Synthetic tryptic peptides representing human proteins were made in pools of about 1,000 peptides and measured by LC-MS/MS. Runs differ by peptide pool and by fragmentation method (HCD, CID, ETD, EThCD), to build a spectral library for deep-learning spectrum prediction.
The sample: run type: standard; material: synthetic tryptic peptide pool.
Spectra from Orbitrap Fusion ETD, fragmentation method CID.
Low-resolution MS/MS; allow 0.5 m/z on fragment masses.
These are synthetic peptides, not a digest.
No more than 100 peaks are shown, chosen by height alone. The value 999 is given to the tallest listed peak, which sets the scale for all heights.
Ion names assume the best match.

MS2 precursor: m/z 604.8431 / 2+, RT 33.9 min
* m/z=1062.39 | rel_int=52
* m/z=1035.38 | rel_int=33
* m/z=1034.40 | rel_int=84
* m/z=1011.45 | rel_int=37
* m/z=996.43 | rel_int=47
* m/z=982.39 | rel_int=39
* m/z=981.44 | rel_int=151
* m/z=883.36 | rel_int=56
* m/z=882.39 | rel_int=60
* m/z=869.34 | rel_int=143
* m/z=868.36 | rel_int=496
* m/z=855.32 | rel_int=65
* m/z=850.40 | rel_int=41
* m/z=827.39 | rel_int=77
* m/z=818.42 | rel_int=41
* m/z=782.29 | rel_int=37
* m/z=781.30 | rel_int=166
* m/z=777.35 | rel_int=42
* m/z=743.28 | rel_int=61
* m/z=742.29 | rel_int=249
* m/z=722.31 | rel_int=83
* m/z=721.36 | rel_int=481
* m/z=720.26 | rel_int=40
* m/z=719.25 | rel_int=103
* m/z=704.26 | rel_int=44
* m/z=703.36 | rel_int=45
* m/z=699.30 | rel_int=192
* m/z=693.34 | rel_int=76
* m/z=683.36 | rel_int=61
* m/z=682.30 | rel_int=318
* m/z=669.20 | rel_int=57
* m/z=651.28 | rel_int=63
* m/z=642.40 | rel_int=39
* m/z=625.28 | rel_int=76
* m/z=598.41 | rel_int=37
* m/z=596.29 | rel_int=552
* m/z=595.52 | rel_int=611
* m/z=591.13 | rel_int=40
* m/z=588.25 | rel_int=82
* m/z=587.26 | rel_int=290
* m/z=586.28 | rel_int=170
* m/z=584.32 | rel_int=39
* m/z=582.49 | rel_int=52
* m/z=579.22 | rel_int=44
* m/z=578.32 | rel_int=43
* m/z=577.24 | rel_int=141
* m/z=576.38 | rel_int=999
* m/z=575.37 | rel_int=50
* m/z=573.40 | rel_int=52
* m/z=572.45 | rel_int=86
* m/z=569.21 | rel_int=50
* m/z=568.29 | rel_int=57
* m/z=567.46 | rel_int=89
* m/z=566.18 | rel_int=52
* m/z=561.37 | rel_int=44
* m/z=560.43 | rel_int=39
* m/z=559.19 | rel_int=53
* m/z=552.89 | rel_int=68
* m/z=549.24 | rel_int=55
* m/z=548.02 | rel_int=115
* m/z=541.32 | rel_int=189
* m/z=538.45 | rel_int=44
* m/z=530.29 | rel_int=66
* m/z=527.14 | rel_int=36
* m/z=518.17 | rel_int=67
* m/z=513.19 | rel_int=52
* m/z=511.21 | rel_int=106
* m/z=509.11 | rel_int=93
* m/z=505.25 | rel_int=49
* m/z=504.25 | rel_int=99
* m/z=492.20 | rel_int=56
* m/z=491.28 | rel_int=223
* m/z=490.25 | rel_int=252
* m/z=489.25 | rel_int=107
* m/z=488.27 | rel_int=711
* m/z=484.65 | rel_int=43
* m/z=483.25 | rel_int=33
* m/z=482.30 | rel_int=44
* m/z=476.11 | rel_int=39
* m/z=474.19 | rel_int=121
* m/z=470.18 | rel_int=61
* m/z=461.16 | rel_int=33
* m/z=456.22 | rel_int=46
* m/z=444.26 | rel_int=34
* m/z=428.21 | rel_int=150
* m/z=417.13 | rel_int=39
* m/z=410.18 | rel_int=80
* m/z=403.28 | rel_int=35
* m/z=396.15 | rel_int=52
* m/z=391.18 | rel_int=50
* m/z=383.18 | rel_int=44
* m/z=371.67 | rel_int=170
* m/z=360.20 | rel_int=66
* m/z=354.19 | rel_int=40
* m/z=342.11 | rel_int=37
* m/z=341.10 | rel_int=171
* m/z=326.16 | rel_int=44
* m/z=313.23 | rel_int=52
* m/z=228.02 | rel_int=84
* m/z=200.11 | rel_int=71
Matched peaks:
a2	200.11
b2	228.02
b3	341.10
y3	391.18
b4-H2O	410.18
b4	428.21
y4-H2O	470.18
y4	488.27
y4 iso1	489.25
y10^2	548.02
b6-H2O	566.18
b6	584.32
parent-H2O^2	595.52
y5	625.28
y6	682.30
y6 iso1	683.36
a7	693.34
b7-H2O	703.36
b7	721.36
b7 iso1	722.31
y7	781.30
y7 iso1	782.29
b8	818.42
y8-H2O	850.40
y8	868.36
y8 iso1	869.34
y9	981.44
y9 iso1	982.39
Interpretation: NLLSVGHPPFK 99%
Calculated monoisotopic mass: 1207.6713 Da | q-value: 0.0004 | Order taken from the database: P9-K11